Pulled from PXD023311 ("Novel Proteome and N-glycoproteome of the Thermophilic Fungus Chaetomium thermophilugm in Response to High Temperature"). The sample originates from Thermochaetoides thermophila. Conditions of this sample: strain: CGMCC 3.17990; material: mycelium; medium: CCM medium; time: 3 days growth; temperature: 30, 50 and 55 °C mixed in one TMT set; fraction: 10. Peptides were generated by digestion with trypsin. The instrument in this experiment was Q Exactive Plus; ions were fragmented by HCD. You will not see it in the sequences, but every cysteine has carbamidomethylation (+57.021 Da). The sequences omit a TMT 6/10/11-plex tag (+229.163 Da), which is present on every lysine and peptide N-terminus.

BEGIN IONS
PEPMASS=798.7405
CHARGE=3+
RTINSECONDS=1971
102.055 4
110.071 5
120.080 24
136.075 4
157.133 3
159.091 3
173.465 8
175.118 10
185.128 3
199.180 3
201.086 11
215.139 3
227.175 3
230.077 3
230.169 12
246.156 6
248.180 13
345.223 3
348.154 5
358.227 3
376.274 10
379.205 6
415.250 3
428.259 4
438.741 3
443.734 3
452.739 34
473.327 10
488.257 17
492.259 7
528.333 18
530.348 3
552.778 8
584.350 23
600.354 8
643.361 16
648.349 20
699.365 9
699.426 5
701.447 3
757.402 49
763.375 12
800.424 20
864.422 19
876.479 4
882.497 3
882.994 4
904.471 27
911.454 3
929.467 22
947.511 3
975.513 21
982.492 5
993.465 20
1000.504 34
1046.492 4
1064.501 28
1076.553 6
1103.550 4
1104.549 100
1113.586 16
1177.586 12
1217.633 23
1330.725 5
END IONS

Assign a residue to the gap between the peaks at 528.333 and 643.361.
Spacing 115.028 -> asparagine (N) with deamidation, residue mass 115.027.

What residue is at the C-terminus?
Arginine, R.

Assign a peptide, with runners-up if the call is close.
#1 QGLN(deam)NFAEILAETDGVM(ox)VAR [90%]
#2 QGLNN(deam)FAEILAETDGVM(ox)VAR [10%]

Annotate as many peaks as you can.
- 102.055: immonium E
- 120.080: immonium F
- 157.133: internal LA-CO
- 175.118: y_1
- 185.128: internal LA
- 199.180: internal IL-CO
- 201.086: internal AE
- 227.175: internal IL
- 230.077: internal N(deam)N
- 230.169: intact tag
- 246.156: y_2
- 345.223: y_3
- 348.154: internal FAE
- 358.227: b_1
- 415.250: b_2
- 428.259: y_4-CH4SO
- 492.259: y_4
- 528.333: b_3
- 584.350: y_6-CH4SO
- 643.361: b_4
- 648.349: y_6
- 757.402: b_5
- 763.375: y_7
- 800.424: y_8-CH4SO
- 864.422: y_8
- 876.479: a_6
- 904.471: b_6
- 929.467: y_9-CH4SO
- 947.511: a_7
- 975.513: b_7
- 993.465: y_9
- 1000.504: y_10-CH4SO
- 1046.492: y_10-H2O
- 1064.501: y_10
- 1076.553: a_8
- 1104.549: b_8
- 1113.586: y_11-CH4SO
- 1177.586: y_11
- 1217.633: b_9
- 1330.725: b_10

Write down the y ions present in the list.
y1, y2, y3, y4, y6, y7, y8, y9, y10 and y11.

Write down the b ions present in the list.
b1, b2, b3, b4, b5, b6, b7, b8, b9 and b10.

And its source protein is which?
Pyruvate kinase (CTHT_0017880, G0S2N6, Chaetomium thermophilum), residues 258 to 277.